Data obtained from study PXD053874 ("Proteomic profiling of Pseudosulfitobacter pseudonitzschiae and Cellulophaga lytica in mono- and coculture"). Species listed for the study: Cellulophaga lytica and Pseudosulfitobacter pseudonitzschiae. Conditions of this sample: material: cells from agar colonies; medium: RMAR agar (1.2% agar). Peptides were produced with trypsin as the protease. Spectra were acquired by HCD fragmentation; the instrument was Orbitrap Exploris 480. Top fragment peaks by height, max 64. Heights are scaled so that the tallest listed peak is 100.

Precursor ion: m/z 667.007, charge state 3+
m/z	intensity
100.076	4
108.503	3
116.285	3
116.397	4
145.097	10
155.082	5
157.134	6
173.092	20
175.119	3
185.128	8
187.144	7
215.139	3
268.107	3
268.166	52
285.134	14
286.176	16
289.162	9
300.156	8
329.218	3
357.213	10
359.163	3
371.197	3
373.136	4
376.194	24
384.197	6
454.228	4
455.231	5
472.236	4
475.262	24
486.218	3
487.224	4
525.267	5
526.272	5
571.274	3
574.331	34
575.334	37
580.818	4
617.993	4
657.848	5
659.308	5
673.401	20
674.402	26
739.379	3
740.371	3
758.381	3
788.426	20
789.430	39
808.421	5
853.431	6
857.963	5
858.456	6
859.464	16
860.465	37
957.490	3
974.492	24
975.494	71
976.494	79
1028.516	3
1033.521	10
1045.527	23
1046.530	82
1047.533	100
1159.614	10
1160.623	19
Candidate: no peptide assigned